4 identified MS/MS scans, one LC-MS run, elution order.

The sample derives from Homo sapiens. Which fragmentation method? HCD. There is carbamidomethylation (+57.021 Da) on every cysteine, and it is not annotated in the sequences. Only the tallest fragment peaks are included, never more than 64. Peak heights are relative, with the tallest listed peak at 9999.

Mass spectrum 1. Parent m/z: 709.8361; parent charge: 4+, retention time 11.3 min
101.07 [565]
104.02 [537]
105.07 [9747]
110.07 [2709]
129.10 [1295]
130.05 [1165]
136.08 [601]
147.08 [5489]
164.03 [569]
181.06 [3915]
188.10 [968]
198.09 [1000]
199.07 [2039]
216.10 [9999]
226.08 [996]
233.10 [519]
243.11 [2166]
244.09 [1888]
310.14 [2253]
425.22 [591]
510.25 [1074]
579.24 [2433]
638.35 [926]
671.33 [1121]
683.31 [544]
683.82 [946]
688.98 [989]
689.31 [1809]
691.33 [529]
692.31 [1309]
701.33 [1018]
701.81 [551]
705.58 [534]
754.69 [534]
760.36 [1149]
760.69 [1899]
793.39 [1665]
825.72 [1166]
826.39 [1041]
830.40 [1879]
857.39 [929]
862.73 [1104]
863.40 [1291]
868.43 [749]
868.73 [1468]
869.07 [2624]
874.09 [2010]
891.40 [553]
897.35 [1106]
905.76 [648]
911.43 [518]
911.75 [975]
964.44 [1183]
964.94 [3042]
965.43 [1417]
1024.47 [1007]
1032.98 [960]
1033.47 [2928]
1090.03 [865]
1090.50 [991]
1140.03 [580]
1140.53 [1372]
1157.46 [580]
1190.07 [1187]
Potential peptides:
1. SQNQVTIHSQDQEHGHKEN[+0.9840]KISYQ | 98%
Share of listed intensity explained: 49% | Neutral mass: 2835.315 Da | Order taken from the database: S1-Q2, N3-Q4, S9-Q10, D11-Q12, H14-N19, I21-S22
Peaks accounted for:
- y1, 147.08
- y2, 310.14
- y4, 510.25
- y5, 638.35
- y11^2, 671.33
- y14^2, 857.39
- y16^2, 964.94
- y17^2, 1033.47
- y17^3, 689.31
- y18^2, 1090.03
- y19^2, 1140.53
- y19^3, 760.69
- y20^2, 1190.07
- b2, 216.10
- b12^2, 683.82
- y1-NH3, 130.05
- y17-H2O^2, 1024.47
- b2-H2O, 198.09
- b2-NH3, 199.07
- a2, 188.10
- precursor-NH3^4, 705.58
- int QN, 243.11
- int QD, 244.09
- imm Q, 101.07
- imm H, 110.07
- imm Y, 136.08

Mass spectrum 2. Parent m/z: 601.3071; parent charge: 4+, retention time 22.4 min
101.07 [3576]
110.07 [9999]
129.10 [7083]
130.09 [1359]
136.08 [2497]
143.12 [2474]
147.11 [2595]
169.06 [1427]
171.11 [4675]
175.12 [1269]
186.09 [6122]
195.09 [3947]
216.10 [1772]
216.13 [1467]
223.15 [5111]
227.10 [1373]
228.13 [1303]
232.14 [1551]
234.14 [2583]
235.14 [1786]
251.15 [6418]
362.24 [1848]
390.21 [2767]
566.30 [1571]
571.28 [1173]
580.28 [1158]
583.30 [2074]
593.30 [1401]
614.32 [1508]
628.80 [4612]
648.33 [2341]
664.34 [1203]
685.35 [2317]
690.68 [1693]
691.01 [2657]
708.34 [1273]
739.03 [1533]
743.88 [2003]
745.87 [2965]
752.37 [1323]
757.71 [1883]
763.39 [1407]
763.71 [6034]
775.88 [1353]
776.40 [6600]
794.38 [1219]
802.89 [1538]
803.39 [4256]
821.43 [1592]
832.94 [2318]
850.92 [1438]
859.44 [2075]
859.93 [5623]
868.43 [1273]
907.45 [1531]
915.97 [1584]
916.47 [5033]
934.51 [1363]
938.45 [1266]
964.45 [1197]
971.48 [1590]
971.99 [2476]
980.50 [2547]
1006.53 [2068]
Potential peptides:
1. LGGSQQLLN[+0.9840]YKQEGRDHDKSK | 95%
Share of listed intensity explained: 49% | Neutral mass: 2401.199 Da | Order taken from the database: S4-Q5, K11-D16, H17-D18
Peaks accounted for:
- y1, 147.11
- y2, 234.14
- y3, 362.24
- y5, 614.32
- y11^2, 664.34
- y12^2, 745.87
- y13^2, 803.39
- y14^2, 859.93
- y15^2, 916.47
- y16^2, 980.50
- y20^3, 763.71
- b2, 171.11
- b3, 228.13
- b6, 571.28
- y1-H2O, 129.10
- y1-NH3, 130.09
- y2-H2O, 216.13
- y7-NH3, 868.43
- y13-H2O^2, 794.38
- y14-H2O^2, 850.92
- y16-H2O^2, 971.48
- y16-NH3^2, 971.99
- a2, 143.12
- int SQ, 216.10
- imm Q, 101.07
- imm H, 110.07
- imm Y, 136.08

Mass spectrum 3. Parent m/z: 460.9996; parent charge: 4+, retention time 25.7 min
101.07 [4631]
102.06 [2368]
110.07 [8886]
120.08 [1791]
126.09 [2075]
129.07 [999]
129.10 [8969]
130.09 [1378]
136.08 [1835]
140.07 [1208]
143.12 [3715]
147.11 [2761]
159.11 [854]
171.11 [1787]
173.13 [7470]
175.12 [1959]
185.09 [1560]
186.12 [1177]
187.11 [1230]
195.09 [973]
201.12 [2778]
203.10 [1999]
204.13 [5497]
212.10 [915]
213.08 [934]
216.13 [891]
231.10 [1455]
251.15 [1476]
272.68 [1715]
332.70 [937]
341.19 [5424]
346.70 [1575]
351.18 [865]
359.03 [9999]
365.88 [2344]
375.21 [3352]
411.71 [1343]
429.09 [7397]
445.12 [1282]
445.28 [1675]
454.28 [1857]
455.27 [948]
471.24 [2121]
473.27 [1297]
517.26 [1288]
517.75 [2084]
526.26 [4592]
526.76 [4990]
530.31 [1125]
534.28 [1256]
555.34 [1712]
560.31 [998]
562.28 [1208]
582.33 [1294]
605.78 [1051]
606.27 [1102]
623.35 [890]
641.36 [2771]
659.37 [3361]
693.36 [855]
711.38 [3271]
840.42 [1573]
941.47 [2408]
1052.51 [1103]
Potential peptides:
1. VSKGSISIQTEEQIHGK | 99%
Share of listed intensity explained: 48% | Neutral mass: 1839.969 Da | Order taken from the database: V1-S2, K3-S7, I8-Q9
Peaks accounted for:
- y1, 147.11
- y2, 204.13
- y3, 341.19
- y4, 454.28
- y5, 582.33
- y6, 711.38
- y7, 840.42
- y8, 941.47
- y8^2, 471.24
- b2, 187.11
- b7, 659.37
- y1-H2O, 129.10
- y1-NH3, 130.09
- y2-H2O, 186.12
- y6-H2O, 693.36
- y7-H2O^2, 411.71
- y9-NH3, 1052.51
- y9-H2O^2, 526.26
- y9-NH3^2, 526.76
- b7-H2O, 641.36
- a2, 159.11
- imm Q, 101.07
- imm E, 102.06
- imm H, 110.07

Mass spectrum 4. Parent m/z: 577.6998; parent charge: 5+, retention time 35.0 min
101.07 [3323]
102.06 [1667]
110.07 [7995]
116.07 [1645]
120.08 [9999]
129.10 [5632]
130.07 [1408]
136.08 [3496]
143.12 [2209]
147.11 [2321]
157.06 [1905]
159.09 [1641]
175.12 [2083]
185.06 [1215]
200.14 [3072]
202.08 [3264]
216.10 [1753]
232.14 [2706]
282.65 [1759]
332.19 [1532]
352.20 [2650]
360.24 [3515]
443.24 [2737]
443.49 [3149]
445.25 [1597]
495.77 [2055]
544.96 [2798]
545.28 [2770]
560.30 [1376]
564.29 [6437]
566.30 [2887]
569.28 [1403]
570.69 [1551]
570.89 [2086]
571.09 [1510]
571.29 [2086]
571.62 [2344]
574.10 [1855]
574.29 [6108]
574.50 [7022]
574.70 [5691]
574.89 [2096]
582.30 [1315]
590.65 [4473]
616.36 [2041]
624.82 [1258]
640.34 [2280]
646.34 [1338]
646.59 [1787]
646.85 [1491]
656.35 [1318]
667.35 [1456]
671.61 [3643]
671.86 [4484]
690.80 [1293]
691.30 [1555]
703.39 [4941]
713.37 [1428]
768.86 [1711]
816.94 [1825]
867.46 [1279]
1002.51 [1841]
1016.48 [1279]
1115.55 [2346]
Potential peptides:
1. SNTEERLWVHGLSKEQTSVSGAQKGR | 90%
Share of listed intensity explained: 46% | Neutral mass: 2883.463 Da | Order taken from the database: T3-W8, G11-Q16, S18-V19, G21-Q23
Peaks accounted for:
- y1, 175.12
- y2, 232.14
- y3, 360.24
- y6, 616.36
- y7, 703.39
- y7^2, 352.20
- y9^2, 445.25
- y10^2, 495.77
- y16^2, 816.94
- y16^3, 544.96
- y17^3, 590.65
- y25^5, 560.30
- b2, 202.08
- b8, 1016.48
- b9, 1115.55
- b2-NH3, 185.06
- precursor-H2O^5, 574.10
- precursor-NH3^5, 574.29
- int SGA, 216.10
- imm Q, 101.07
- imm E, 102.06
- imm H, 110.07
- imm W, 159.09
- precursor-NH3^5 13C, 574.50
- precursor-NH3^5 13C2, 574.70
- precursor-NH3^5 13C3, 574.89